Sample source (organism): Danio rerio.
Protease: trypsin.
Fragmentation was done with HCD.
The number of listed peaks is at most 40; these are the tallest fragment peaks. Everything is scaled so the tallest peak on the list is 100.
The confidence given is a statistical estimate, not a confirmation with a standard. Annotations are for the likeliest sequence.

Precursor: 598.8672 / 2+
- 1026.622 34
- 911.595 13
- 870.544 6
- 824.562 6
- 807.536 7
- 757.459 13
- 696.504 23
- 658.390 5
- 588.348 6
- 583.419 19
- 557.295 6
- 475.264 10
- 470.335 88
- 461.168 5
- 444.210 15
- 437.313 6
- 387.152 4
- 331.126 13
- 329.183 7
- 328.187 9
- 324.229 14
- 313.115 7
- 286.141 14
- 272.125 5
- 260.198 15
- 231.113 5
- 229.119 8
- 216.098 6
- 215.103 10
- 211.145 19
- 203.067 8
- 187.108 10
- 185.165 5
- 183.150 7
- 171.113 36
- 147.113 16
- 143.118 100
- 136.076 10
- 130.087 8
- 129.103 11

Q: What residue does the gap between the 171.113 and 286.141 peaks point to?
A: Gap: 115.028 | Match: aspartate (D) | Residue mass: 115.027

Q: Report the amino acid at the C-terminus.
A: Lysine, i.e. K.

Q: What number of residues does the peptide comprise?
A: Its length is 11 residues.

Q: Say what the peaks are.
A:
147.113 y1
260.198 y2
470.335 y4
583.419 y5
696.504 y6
824.562 y7
911.595 y8
1026.622 y9
171.113 b2
286.141 b3
129.103 y1-H2O
130.087 y1-NH3
807.536 y7-NH3
143.118 a2
183.150 internal LP-CO
187.108 internal VD-CO
203.067 internal DS
211.145 internal LP
215.103 internal VD
216.098 internal SQ
313.115 internal DSQ-H2O
324.229 internal LLP
329.183 internal SQL
331.126 internal DSQ
437.313 internal LLPL
444.210 internal DSQL

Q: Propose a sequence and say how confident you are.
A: AVDSQLLPLIK (prob. 99%)

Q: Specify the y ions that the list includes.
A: y1, y2, y4, y5, y6, y7, y8 and y9.

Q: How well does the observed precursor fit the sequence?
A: Calc. m/z 598.8661, error +1.9 ppm.

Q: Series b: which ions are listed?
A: b2 and b3.